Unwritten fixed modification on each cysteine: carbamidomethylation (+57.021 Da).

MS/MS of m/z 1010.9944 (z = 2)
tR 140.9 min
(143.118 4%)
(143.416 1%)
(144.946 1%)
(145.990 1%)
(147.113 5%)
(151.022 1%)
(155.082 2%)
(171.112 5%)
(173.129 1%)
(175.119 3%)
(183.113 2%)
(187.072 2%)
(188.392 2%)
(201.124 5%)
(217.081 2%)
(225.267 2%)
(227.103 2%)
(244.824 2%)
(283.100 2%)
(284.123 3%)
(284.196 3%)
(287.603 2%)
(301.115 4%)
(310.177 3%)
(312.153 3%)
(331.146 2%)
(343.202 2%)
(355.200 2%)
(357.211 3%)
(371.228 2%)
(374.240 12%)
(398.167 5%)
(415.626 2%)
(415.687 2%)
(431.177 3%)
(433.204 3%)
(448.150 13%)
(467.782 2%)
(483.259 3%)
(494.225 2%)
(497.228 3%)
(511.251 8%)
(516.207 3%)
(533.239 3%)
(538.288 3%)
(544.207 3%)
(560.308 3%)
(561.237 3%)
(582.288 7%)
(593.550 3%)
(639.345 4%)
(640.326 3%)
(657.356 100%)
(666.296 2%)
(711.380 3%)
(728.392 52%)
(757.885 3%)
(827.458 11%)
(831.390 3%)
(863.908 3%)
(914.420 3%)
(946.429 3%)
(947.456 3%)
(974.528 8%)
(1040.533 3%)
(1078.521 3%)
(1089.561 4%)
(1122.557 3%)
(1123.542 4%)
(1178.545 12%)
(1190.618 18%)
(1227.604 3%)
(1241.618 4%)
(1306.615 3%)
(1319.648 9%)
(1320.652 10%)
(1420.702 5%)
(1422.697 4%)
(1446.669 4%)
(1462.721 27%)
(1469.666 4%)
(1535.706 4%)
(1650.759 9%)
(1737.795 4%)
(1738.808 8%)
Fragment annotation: 143.118 a2 | 147.113 y1 | 155.082 PG internal | 171.112 b2 | 173.129 LS-CO internal | 183.113 LS-H2O internal | 187.072 GE internal | 201.124 LS internal | 217.081 DT internal | 284.123 PGE internal | 284.196 b3 | 301.115 GEN internal | 357.211 y3-NH3 | 371.228 b4 | 374.240 y3 | 398.167 PGEN internal | 431.177 LSDD internal | 511.251 PGENL internal | 560.308 y5 | 639.345 y6-H2O | 640.326 y6-NH3 | 657.356 y6 | 711.380 y7-NH3 | 728.392 y7 | 827.458 y8 | 914.420 b9-H2O | 974.528 y9 | 1089.561 y10 | 1190.618 y11 | 1319.648 y12 | 1320.652 y12 M+1 | 1420.702 y13 | 1535.706 y14 | 1650.759 y15 | 1737.795 y16
Candidates:
1. GILSDDTETDFVAPGENLK (confidence 99%)
Molecular formula: C87H137N21O34
Precursor error: +5.2 ppm
Bond coverage: 15 of 18
Protein: Eukaryotic peptide chain release factor GTP-binding subunit ERF3B (GSPT2, Q8IYD1)
Protein's organism: Homo sapiens
Residues whose order the peaks leave open: G1-I2, G15-E16, N17-L18

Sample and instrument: Sample origin: Homo sapiens. The sample: material: peripheral blood mononuclear cell nuclear extract; treatment: none (nuclear proteome); extract: nuclear extract, FASP digest; method: label-free, SAX fractionation; fraction: SAX pH 3. Note that fragmentation was by HCD.